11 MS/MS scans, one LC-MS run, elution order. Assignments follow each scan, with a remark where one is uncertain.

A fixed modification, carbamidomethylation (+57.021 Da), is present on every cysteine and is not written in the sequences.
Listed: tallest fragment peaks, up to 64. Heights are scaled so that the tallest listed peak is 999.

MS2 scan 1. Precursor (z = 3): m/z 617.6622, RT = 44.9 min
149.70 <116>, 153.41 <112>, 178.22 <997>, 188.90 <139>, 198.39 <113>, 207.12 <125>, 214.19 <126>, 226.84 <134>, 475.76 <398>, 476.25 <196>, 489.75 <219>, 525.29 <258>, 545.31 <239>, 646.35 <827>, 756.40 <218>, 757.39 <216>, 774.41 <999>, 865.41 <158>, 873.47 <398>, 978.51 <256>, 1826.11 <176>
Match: LEGHK[GG]EGIVQTEQIR
Estimated confidence: 90%
Modifications: a diglycine remnant of ubiquitin on K5 | Species: Homo sapiens
Peaks accounted for:
* 774.41 = y6
* 646.35 = y5
* 873.47 = y7
* 978.51 = b8
* 545.31 = y4
* 489.75 = b8²⁺
* 756.40 = y6-H2O
* 757.39 = y6-NH3
* 865.41 = b7

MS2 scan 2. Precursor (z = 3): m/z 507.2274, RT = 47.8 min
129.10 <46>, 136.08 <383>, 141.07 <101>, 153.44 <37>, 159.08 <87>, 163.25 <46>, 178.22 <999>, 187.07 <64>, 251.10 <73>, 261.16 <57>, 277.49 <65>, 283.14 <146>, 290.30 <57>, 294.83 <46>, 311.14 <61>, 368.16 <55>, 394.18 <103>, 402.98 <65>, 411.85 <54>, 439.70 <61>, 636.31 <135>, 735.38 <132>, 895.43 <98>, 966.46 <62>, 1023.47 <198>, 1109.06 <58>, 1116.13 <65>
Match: ADYFGACVK[GG]CSK
Estimated confidence: 98%
Modifications: a diglycine remnant of ubiquitin on K9 | Species: Homo sapiens
Peaks accounted for:
* 136.08 = immonium Y
* 1023.47 = y8
* 636.31 = y4
* 735.38 = y5
* 394.18 = y3
* 159.08 = a2
* 187.07 = b2
* 966.46 = y7
* 439.70 = y6-NH3²⁺
* 129.10 = y1-H2O

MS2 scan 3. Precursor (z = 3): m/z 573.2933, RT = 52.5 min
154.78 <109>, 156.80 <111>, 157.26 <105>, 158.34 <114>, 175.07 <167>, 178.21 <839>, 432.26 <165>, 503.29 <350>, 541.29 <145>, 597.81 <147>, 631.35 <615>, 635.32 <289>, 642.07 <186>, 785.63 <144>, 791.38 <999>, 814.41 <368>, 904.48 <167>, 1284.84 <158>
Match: DSQK[GG]QLLCGAAVGTR
Estimated confidence: 90%
Modifications: a diglycine remnant of ubiquitin on K4 | Species: Homo sapiens
Peaks accounted for:
* 791.38 = y8
* 631.35 = y7
* 814.41 = b6
* 503.29 = y5
* 175.07 = a2
* 904.48 = y9
* 432.26 = y4

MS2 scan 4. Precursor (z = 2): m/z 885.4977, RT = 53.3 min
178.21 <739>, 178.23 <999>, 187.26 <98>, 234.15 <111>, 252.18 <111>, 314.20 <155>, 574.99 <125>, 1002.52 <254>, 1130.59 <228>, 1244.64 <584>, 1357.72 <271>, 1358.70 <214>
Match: VLTVINQTQK[GG]ENLR
Estimated confidence: 90%
Modifications: a diglycine remnant of ubiquitin on K10 | Species: Homo sapiens
Peaks accounted for:
* 1244.64 = y9
* 1357.72 = y10
* 1002.52 = y7
* 1130.59 = y8
* 314.20 = b3

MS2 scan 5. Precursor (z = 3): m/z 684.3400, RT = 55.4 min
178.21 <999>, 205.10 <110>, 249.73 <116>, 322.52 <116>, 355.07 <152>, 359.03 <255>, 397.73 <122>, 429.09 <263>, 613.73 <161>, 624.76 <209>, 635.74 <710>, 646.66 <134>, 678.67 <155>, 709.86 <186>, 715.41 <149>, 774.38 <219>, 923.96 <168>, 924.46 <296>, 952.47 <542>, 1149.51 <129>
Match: FGGK[GG]ELRDEEQTAESIK
Estimated confidence: 90%
Modifications: a diglycine remnant of ubiquitin on K4 | Species: Homo sapiens
Peaks accounted for:
* 952.47 = y16²⁺
* 924.46 = y15²⁺ isotope
* 774.38 = y13²⁺
* 709.86 = y12²⁺
* 923.96 = y15²⁺
* 678.67 = p-NH3³⁺
* 1149.51 = y10
* 205.10 = b2

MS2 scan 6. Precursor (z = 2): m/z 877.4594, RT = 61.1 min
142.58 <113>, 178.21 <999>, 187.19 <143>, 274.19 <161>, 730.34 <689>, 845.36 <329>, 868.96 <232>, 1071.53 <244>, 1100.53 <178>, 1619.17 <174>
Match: QAK[GG]QLLIDPEDDVR
Estimated confidence: 90%
Modifications: a diglycine remnant of ubiquitin on K3 | Species: Homo sapiens
Peaks accounted for:
* 730.34 = y6
* 845.36 = y7
* 1071.53 = y9
* 868.96 = p-NH3²⁺
* 274.19 = y2

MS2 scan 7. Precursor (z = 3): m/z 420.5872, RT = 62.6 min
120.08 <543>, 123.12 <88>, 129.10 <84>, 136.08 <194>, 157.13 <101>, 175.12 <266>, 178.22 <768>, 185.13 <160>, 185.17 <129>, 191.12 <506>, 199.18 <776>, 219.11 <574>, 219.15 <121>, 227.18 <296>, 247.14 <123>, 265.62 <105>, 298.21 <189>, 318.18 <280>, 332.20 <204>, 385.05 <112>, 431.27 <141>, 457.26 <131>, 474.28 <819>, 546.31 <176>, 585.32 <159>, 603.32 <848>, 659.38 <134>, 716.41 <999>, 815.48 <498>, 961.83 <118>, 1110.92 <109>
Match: IIAFVLEGK[GG]R
Estimated confidence: 99%
Modifications: a diglycine remnant of ubiquitin on K9 | Species: Homo sapiens
Peaks accounted for:
* 716.41 = y5
* 603.32 = y4
* 474.28 = y3
* 199.18 = a2
* 219.11 = int(AF)
* 120.08 = immonium F
* 191.12 = int(AF-CO)
* 815.48 = y6
* 227.18 = b2
* 318.18 = int(AFV)
* 175.12 = y1
* 332.20 = int(IAF)
* 298.21 = b3
* 185.13 = int(IA)
* 585.32 = y4-H2O
* 431.27 = int(IAFV)
* 457.26 = y3-NH3
* 247.14 = int(FV)
* 219.15 = int(FV-CO)
* 157.13 = int(IA-CO)

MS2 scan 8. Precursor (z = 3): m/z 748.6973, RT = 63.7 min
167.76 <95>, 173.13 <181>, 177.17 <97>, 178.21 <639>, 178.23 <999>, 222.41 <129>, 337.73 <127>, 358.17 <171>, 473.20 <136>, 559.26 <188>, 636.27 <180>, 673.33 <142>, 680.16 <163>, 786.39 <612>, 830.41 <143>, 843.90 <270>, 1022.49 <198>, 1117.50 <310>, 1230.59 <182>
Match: SLDK[GG]DPMLLSGTHVMEGSGR
Estimated confidence: 90%
Modifications: a diglycine remnant of ubiquitin on K4 | Species: Homo sapiens
Peaks accounted for:
* 786.39 = y15²⁺
* 1117.50 = y11
* 843.90 = y16²⁺
* 1022.49 = y18²⁺
* 559.26 = y11²⁺
* 1230.59 = y12
* 173.13 = a2
* 636.27 = y6
* 358.17 = int(DK[GG])
* 473.20 = int(DK[GG]D)

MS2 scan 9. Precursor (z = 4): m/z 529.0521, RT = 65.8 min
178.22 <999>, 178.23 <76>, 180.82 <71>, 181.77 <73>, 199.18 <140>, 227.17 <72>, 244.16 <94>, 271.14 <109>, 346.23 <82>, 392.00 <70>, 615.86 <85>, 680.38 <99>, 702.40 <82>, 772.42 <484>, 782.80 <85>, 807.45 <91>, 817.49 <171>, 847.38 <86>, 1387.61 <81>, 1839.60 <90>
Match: LITK[GG]PSEGTTLRVEDLVK
Estimated confidence: 90%
Modifications: a diglycine remnant of ubiquitin on K4 | Species: Homo sapiens
Peaks accounted for:
* 772.42 = y14²⁺
* 199.18 = a2
* 680.38 = y12²⁺
* 615.86 = y11²⁺
* 702.40 = y6
* 227.17 = b2

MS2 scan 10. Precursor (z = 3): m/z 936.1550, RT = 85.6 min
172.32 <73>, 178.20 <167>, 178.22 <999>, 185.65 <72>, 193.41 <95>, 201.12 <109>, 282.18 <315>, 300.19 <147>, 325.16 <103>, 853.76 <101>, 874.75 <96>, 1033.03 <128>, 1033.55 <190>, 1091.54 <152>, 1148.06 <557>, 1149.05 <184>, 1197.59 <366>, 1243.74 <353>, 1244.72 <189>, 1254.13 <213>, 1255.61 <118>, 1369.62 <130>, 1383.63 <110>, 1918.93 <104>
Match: LSVLVDDYQMDFHPSPVVLK[GG]VYK
Estimated confidence: 60%
Other possibilities: LSVLVDDYQMDFHPSPVVLKVYK[GG], probability 30%
Species: Homo sapiens
Peaks accounted for (best match):
* 1148.06 = y18²⁺
* 1197.59 = y19²⁺
* 1243.74 = y10
* 282.18 = b3-H2O
* 1254.13 = y20²⁺
* 300.19 = b3
* 1033.03 = y16²⁺
* 201.12 = b2

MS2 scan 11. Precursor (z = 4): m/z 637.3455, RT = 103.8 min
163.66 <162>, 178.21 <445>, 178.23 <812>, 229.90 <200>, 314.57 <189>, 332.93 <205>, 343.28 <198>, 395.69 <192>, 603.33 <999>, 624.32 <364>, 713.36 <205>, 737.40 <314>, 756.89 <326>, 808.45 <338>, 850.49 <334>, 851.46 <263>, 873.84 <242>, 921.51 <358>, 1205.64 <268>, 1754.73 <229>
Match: MIHELLLALSGYPGSIFTWNKR
Estimated confidence: 90%
Modifications: none | Species: Homo sapiens
Peaks accounted for:
* 603.33 = y4
* 624.32 = b5
* 921.51 = b8
* 850.49 = b7
* 756.89 = y13²⁺
* 737.40 = b6
* 1205.64 = y10
* 851.46 = y6
* 713.36 = y12²⁺

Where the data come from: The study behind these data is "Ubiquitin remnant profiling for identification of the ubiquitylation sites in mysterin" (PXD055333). The origin of the sample is Homo sapiens. Sample details: strain: HEK293T; material: cells; genotype: mysterin RING finger and RZ finger mutant (H4014N/H4509A) overexpression; extract: K-ε-GG ubiquitin remnant peptide enrichment. Enzyme used for proteolysis: trypsin. Data were collected with HCD fragmentation on Orbitrap Fusion Lumos.